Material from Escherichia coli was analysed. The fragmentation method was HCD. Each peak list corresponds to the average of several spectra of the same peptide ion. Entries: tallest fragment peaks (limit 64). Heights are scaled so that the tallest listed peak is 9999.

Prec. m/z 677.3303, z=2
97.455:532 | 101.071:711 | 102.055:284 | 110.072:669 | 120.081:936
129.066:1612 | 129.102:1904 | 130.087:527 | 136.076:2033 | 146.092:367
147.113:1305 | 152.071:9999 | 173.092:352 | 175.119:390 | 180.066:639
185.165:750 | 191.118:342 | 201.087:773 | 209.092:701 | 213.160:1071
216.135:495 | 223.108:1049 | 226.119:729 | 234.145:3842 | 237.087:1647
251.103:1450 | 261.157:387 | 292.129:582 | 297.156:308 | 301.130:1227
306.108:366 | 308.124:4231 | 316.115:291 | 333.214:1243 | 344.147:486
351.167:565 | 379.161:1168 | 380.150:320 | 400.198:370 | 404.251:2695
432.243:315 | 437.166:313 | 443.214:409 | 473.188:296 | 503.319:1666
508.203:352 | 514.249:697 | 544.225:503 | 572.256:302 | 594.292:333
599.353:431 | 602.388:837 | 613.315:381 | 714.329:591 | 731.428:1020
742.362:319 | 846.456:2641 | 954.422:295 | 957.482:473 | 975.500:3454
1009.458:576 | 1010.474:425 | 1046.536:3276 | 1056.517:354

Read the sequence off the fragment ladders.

The 2+ precursor at m/z 677.3303 corresponds to a neutral mass of 1352.646 Da.

y ladder as read from the C-terminus, with water plus a proton (19.018) as the base:
y1 147.113: +128.095 = K
y2 234.145: +87.032 = S
y3 333.214: +99.069 = V
y4 404.251: +71.037 = A
y5 503.319: +99.068 = V
y6 602.388: +99.069 = V
y7 731.428: +129.040 = E
y8 846.456: +115.028 = D
y9 975.500: +129.044 = E
y10 1046.536: +71.036 = A
The whole peptide (MH+) lies 307.12 above the last y ion, matching a gap, left open

From the N-terminus, the b series, with one proton (1.007) as its origin:
b? 129.066: +128.059 = a mass that would fit Q, or A + G
b? 308.124: +179.058 = F(+31.99)
b? 379.161: +71.037 = A
b? 508.203: +129.042 = E

Partial sequence: <gap 128.059>F[+31.9898]AEDEVVAVSK.

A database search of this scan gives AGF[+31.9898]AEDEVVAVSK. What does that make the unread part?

128.059: AG, 128.059 by calculation
Calculated mass 1352.646 Da; observed 1352.646 Da.

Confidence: very strong
Labelled peaks: 147.113 (y1+), 234.145 (y2+), 333.214 (y3+), 404.251 (y4+), 503.319 (y5+), 602.388 (y6+), 731.428 (y7+), 846.456 (y8+), 975.500 (y9+), 1046.536 (y10+), 129.066 (b2+), 308.124 (b3+), 379.161 (b4+), 508.203 (b5+), 129.102 (y1-H2O+), 130.087 (y1-NH3+), 216.135 (y2-H2O+), 957.482 (y9-H2O+), 101.071 (a2+), 351.167 (a4+), 173.092 (int. AE-CO), 201.087 (int. AE), 209.092 (int. GF[+31.9898]-CO), 223.108 (int. F[+31.9898]A-CO), 237.087 (int. GF[+31.9898]), 251.103 (int. F[+31.9898]A), 316.115 (int. AED), 344.147 (int. DEV), 380.150 (int. F[+31.9898]AE), 437.166 (int. GF[+31.9898]AE), 443.214 (int. DEVV), 473.188 (int. EDEV), 102.055 (immonium E), 120.081 (immonium F)